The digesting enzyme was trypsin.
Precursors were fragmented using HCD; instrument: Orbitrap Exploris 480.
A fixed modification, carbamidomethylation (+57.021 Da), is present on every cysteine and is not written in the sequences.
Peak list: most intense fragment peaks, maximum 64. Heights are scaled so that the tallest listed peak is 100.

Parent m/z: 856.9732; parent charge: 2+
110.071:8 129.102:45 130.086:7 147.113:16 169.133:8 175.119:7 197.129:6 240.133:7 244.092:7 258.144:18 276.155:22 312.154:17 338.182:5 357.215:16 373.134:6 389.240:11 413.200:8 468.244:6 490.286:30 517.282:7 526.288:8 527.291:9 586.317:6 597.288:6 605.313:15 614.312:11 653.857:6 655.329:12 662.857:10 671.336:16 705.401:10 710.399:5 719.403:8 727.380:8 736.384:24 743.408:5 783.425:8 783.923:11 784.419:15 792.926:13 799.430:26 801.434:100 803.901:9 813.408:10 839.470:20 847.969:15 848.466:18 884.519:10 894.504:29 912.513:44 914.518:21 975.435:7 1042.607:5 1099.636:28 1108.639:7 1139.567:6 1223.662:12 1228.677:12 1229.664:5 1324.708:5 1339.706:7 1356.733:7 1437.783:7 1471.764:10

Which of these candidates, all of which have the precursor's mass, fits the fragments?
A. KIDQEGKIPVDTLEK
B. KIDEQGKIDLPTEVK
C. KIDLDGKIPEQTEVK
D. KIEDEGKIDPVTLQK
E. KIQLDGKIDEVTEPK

Option: A; peptide: KIDQEGKIPVDTLEK. In terms of matched b and y ions, the counts are 26 for A, 15 for B, 7 for C, 5 for D and 5 for E.

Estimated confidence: 99%
Ion assignments: 129.102 y1-H2O, 130.086 y1-NH3, 147.113 y1, 169.133 internal PV-CO, 197.129 internal PV, 244.092 internal DQ, 258.144 y2-H2O, 276.155 y2, 312.154 internal PVD, 357.215 b3, 373.134 internal DQE, 389.240 y3, 413.200 internal PVDT, 468.244 b4-NH3, 490.286 y4, 526.288 internal PVDTL, 586.317 a5, 597.288 b5-NH3, 605.313 y5, 614.312 b5, 653.857 b12-H2O++, 655.329 internal PVDTLE, 662.857 b12++, 671.336 b6, 710.399 b13-H2O++, 719.403 b13++, 727.380 y13-H2O++, 736.384 y13++, 783.425 y7-H2O, 783.923 b14++, 784.419 b14++ isotope, 792.926 y14++, 799.430 b7, 801.434 y7, 847.969 p-H2O++, 848.466 p-NH3++, 884.519 a8, 894.504 b8-H2O, 912.513 b8, 914.518 y8, 1042.607 y9, 1099.636 y10, 1108.639 b10, 1223.662 b11, 1228.677 y11, 1324.708 b12, 1339.706 y12-NH3, 1356.733 y12, 1437.783 b13, 1471.764 y13